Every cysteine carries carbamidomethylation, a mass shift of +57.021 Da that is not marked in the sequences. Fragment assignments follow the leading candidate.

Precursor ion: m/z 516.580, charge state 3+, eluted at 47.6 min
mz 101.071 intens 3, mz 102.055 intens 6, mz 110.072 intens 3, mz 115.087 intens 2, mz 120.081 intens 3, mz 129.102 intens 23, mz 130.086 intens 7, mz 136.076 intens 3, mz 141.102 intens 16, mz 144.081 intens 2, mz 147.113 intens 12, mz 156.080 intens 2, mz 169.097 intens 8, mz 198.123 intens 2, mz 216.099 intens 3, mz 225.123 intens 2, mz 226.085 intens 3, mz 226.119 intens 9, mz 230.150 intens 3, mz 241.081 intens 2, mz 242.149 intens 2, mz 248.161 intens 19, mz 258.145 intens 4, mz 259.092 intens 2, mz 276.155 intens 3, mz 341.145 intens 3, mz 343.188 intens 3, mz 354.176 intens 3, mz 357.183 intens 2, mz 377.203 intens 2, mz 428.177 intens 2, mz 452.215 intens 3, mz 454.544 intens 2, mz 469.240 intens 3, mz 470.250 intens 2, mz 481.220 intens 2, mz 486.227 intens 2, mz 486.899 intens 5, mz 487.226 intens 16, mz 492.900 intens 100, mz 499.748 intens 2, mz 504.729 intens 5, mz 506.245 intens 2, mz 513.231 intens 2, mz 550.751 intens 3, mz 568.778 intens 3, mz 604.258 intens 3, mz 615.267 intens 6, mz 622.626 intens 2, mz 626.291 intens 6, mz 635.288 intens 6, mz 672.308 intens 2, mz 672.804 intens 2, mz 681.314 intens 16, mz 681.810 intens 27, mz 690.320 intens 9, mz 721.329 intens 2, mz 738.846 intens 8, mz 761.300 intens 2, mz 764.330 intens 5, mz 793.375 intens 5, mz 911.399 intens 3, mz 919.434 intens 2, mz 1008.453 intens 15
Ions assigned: 101.071 imm. Q | 102.055 imm. E | 120.081 imm. F | 129.102 y1-H2O | 130.086 y1-NH3 | 141.102 a2 | 147.113 y1 | 169.097 b2 | 198.123 internal-PQ-CO | 226.119 internal-PQ | 230.150 y2-H2O | 241.081 internal-EE-H2O | 248.161 y2 | 259.092 internal-EE | 341.145 internal-PQD | 377.203 y3 | 469.240 internal-PQDK | 492.900 y12^3+ | 504.729 y8^2+ | 506.245 y4 | 513.231 b9-NH3^2+ | 568.778 y9^2+ | 626.291 y10^2+ | 635.288 y5 | 681.314 y11-H2O^2+ | 681.810 y11-NH3^2+ | 690.320 y11^2+ | 738.846 y12^2+ | 761.300 internal-PFEEEE | 764.330 y6 | 911.399 y7 | 1008.453 y8
Candidate: APQDKPFEEEETK (99%)
Modified residues: none
Chemical formula: C67H102N16O26
Calculated monoisotopic mass: 1546.7151 Da
Bonds covered: 12 of 12
From protein: Zinc finger and BTB domain-containing protein 38 (ZBTB38, Q8NAP3)
Location: 965-977
Order not shown by the fragments: none

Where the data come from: Organism(s): Homo sapiens. The digest was prepared with trypsin. Fragmentation by HCD.